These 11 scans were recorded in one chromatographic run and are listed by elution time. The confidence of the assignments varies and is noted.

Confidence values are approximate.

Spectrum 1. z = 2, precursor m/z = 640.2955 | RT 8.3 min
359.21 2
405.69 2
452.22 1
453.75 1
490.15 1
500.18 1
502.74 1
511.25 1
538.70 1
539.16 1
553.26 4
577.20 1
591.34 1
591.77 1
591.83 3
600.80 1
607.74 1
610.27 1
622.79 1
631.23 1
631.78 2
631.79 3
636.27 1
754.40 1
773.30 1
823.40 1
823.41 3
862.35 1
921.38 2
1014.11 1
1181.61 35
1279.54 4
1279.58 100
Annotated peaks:
precursor: 1279.58
y9(2+): 553.26
b8-H3PO4: 823.41
precursor-NH3(2+): 631.78
y3: 359.21
b8: 921.38
y8-H3PO4(2+): 453.75
y8(2+): 502.74
b5-H2O: 452.22
b7: 754.40
Top candidate: SSTPPRQS(+79.97)PSR (90%)
Formula: C48H83N18O21P | Matched intensity: 63%

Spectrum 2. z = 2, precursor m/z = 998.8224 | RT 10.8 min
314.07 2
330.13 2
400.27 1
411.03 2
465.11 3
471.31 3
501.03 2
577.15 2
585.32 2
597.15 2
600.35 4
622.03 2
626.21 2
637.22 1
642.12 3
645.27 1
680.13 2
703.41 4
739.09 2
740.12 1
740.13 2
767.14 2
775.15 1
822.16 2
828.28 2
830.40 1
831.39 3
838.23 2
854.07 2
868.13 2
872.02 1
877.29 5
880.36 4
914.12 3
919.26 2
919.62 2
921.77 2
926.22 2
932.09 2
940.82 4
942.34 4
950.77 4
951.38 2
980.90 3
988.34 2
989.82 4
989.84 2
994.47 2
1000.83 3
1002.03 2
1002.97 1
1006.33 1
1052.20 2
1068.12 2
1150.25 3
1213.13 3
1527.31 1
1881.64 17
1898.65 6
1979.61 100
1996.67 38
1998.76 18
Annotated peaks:
y14(2+): 877.29
y5: 600.35
precursor-H2O(2+): 989.82
y4: 471.31
b8: 1052.20
b6: 822.16
y14-H3PO4(2+): 828.28
y3: 400.27
y7: 830.40
Top candidate: QDS(+79.97)S(+79.97)DEDDDDDEAPKR (90%)
Formula: C69H107N21O44P2 | Matched intensity: 8%

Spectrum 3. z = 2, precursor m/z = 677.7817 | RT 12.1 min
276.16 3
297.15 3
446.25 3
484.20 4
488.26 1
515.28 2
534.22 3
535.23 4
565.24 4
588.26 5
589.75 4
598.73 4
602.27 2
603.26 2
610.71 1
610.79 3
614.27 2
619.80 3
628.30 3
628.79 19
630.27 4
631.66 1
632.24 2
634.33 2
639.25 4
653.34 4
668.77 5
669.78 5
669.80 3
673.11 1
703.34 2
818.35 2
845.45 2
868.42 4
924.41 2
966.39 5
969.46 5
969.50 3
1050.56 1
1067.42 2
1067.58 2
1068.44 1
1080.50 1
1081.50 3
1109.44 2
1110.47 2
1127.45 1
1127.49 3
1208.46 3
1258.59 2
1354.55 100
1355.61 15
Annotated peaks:
precursor: 1354.55
precursor-H3PO4(2+): 628.79
y9-H3PO4: 969.46
precursor-H2O(2+): 668.77
y8: 966.39
y8-H3PO4: 868.42
y10(2+): 598.73
y10-H2O(2+): 589.75
y9(2+): 534.22
y4: 446.25
y2: 276.16
b11: 1208.46
y5-H3PO4: 515.28
y9: 1067.42
b9-H3PO4: 924.41
b11-H3PO4: 1110.47
Top candidate: ASETDTHS(+79.97)IGEK (80%) / ASETDT(+79.97)HSIGEK (15%)
The site of the modification is ambiguous.

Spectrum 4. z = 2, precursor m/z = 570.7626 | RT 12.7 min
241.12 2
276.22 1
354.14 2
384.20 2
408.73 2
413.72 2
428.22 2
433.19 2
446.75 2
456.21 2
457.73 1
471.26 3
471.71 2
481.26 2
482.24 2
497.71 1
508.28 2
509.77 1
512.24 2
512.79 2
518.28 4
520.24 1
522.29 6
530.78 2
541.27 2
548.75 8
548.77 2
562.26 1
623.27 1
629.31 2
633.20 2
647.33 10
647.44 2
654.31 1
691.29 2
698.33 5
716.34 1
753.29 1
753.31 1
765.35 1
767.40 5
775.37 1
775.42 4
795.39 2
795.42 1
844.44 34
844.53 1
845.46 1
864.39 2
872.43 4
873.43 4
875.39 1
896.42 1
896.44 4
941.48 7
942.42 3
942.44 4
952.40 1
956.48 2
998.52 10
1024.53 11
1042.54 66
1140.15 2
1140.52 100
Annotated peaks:
precursor: 1140.52
y7-H3PO4: 844.44
y5: 647.33
y8-H3PO4: 941.48
b7-H3PO4: 767.40
y6: 775.42
y4: 518.28
b8-H3PO4: 896.44
y7: 942.42
y8-H3PO4(2+): 471.26
y5-H2O: 629.31
y7(2+): 471.71
b7-H3PO4(2+): 384.20
b7(2+): 433.19
b8(2+): 497.71
b6-H3PO4: 654.31
y8(2+): 520.24
Top candidate: TPS(+79.97)KEEIEK (99%)
Formula: C45H78N11O21P | Matched intensity: 51%

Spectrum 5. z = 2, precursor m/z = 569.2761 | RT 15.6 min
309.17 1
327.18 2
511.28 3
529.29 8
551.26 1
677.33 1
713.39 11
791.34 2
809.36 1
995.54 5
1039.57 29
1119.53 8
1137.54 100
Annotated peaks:
precursor: 1137.54
y7: 713.39
b7-H2O: 791.34
b3-H3PO4: 327.18
b7: 809.36
Top candidate: RTS(+79.97)PSSLPGR (50%) / RT(+79.97)SPSSLPGR (10%)
The site of the modification is ambiguous.

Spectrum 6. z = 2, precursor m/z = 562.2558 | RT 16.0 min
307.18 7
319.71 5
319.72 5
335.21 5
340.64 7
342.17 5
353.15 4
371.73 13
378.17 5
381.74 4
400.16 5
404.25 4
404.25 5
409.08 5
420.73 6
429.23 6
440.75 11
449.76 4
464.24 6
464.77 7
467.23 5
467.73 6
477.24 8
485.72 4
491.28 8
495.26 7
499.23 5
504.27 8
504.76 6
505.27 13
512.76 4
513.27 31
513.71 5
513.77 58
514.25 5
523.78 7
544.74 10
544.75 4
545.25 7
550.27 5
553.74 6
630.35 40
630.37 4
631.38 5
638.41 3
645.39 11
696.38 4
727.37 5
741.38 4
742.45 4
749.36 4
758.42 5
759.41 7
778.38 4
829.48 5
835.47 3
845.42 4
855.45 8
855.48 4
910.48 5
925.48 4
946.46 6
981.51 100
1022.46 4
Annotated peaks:
y6: 630.35
precursor-H3PO4(2+): 513.27
y8: 855.45
precursor-NH3(2+): 553.74
y7-NH3: 741.38
y9: 1022.46
y4: 404.25
Top candidate: TS(+79.97)PQPESGIK (75%) / T(+79.97)SPQPESGIK (15%)
The site of the modification is ambiguous.

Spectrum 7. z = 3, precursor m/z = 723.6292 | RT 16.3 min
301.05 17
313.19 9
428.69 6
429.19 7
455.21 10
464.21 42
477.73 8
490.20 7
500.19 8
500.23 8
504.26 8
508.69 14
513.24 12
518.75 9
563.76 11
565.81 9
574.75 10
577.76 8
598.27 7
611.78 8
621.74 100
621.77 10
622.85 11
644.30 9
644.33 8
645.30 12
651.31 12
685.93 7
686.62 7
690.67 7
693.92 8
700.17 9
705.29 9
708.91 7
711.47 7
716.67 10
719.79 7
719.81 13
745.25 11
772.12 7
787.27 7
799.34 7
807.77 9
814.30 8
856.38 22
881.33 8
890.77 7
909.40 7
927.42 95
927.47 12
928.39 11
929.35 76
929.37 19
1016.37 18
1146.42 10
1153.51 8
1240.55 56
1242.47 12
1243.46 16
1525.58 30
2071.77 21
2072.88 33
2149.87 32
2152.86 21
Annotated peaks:
y11(2+): 621.74
b9: 927.42
y8: 929.35
b12: 1240.55
b9(2+): 464.21
y14: 1525.58
b8: 856.38
y9: 1016.37
y11 isotope: 1243.46
y9(2+): 508.69
y11: 1242.47
y6: 745.25
b9-H2O(2+): 455.21
y3-H2O: 313.19
b6: 644.30
b12-H2O(2+): 611.78
b11: 1153.51
b9-H2O: 909.40
b8(2+): 428.69
Top candidate: SRSEPSPDAPESPSSC(+57.02)S(+79.97)PSK (50%) / SRSEPSPDAPESPSSC(+57.02)SPS(+79.97)K (25%) / SRSEPSPDAPESPSS(+79.97)C(+57.02)SPSK (10%)
The site of the modification is ambiguous.

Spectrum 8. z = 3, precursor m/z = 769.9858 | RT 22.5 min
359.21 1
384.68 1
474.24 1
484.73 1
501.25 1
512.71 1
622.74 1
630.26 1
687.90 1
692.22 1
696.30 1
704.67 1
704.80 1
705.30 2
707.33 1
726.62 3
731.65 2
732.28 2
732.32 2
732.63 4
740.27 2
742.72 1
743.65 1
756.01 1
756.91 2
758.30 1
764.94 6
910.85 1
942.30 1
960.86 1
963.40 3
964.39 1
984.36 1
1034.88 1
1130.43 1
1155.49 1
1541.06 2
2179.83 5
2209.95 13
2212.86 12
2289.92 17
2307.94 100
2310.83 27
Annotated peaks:
y18: 2179.83
y8: 963.40
y12(2+) isotope: 705.30
y3: 359.21
y12-NH3(2+): 696.30
y12(2+): 704.80
y7-H3PO4(2+): 384.68
y4: 474.24
Top candidate: KTEMDKS(+79.97)PFNSPS(+79.97)PQDSPR (65%) / KT(+79.97)EMDKSPFNSPS(+79.97)PQDSPR (20%) / KTEMDKSPFNS(+79.97)PS(+79.97)PQDSPR (5%)
The site of the modification is ambiguous.

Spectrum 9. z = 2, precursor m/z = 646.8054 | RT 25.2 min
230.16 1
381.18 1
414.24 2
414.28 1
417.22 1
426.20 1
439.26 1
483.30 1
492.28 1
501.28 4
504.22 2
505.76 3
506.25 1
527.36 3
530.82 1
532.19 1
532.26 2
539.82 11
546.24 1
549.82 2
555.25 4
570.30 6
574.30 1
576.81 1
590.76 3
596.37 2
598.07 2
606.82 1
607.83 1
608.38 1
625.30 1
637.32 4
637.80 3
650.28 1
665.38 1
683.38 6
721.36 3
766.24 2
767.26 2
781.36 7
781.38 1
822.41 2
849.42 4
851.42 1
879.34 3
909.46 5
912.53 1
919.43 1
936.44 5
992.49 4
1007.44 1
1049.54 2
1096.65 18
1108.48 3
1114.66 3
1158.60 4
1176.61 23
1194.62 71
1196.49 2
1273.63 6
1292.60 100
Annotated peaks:
precursor: 1292.60
y7-H3PO4: 781.36
y8-H3PO4: 909.46
y5-H3PO4: 501.28
y9-H3PO4(2+): 505.76
y7: 879.34
precursor-H2O(2+): 637.80
b5: 527.36
y9: 1108.48
b6-H3PO4: 596.37
y8(2+): 504.22
y4-H3PO4: 414.24
b7: 781.38
y9-NH3(2+): 546.24
y8: 1007.44
b4: 414.28
Top candidate: LATKLS(+79.97)SS(+79.97)LGR (85%)
Formula: C48H91N15O22P2 | Matched intensity: 40%

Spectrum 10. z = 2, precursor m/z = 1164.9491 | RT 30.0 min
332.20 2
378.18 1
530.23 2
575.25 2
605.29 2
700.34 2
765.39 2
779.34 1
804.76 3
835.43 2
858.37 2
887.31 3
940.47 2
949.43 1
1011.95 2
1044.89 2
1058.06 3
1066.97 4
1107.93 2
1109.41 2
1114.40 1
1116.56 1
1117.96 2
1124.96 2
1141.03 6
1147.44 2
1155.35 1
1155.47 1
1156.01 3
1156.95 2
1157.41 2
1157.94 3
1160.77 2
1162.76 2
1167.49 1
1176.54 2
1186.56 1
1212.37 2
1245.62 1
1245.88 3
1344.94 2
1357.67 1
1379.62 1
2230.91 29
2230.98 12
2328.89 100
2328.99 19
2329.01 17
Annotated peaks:
precursor: 2328.89
y7: 887.31
y5: 605.29
b6: 700.34
y10: 1212.37
y9: 1155.35
y10-H3PO4: 1114.40
Top candidate: LQELESC(+57.02)SGLGS(+79.97)TS(+79.97)DDTDVR (50%) / LQELESC(+57.02)SGLGST(+79.97)S(+79.97)DDTDVR (25%) / LQELESC(+57.02)SGLGS(+79.97)TSDDT(+79.97)DVR (5%)
The site of the modification is ambiguous.

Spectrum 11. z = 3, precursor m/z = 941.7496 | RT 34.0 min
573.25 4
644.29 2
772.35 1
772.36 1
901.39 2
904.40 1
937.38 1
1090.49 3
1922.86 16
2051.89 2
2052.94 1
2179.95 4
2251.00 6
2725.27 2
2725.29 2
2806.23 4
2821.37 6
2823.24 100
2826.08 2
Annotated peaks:
precursor: 2823.24
y18: 1922.86
y21: 2251.00
b6: 573.25
y20: 2179.95
b9: 901.39
y19: 2051.89
b7: 644.29
b8: 772.35
y8-H2O: 904.40
Top candidate: ATDGDLAQEPGPGLTFEDSGNPKS(+79.97)PDK (50%) / ATDGDLAQEPGPGLTFEDS(+79.97)GNPKSPDK (5%)
The site of the modification is ambiguous.

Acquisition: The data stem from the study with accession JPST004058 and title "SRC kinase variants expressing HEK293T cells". The material is from Homo sapiens. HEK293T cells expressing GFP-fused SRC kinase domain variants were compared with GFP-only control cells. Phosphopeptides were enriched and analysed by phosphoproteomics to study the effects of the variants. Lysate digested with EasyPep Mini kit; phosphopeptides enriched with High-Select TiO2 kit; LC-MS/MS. The sample: strain: HEK293T; material: cell lysate; extract: TiO2 phosphopeptide enrichment; genotype: GFP only (control). Enzyme used for proteolysis: trypsin.